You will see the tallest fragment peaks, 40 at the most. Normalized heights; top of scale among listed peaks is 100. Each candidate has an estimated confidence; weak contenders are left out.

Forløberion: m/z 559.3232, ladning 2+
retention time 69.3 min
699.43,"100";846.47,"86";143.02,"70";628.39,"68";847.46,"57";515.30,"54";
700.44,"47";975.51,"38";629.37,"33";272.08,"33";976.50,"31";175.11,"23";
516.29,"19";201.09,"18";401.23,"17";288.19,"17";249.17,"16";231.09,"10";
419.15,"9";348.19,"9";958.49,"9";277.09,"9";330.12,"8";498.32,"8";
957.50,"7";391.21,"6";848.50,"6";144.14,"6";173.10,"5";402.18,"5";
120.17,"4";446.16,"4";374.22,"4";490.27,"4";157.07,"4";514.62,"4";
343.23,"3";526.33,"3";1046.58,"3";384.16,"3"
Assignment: AAEFALNILR
Posterior probability: 99%
Molecular formula: C51H84N14O14 | Calculated mass: 1116.6291 Da | Matched intensity: 84% | Backbone bonds with an ion: 9 of 9 | Neutral mass: 1116.632 Da | Order not fixed by the main ion series: none
Ion assignments: 699.43 is y6, 846.47 is y7, 143.02 is b2, 628.39 is y5, 847.46 is y7 isotope, 515.30 is y4, 700.44 is y6 isotope, 975.51 is y8, 629.37 is y5 isotope, 272.08 is b3, 175.11 is y1, 516.29 is y4 isotope, 401.23 is y3, 288.19 is y2, 419.15 is b4, 958.49 is y8-NH3, 498.32 is y4-NH3, 957.50 is y8-H2O, 391.21 is a4, 402.18 is y3 isotope, 120.17 is F immonium, 490.27 is b5, 157.07 is y1-H2O, 1046.58 is y9, 384.16 is y3-NH3

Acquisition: Sample origin: Xenopus laevis. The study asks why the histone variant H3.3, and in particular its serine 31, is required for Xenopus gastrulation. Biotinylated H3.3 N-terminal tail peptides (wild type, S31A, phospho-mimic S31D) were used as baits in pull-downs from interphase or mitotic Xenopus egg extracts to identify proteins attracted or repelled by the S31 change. Conditions of this sample: material: egg extract; extract: biotinylated H3.3 N-terminal tail peptide pull-down, streptavidin beads. Digestion: trypsin. Instrument: Orbitrap Fusion; fragmentation: HCD. MS2 resolution: low (0.5 m/z tolerance).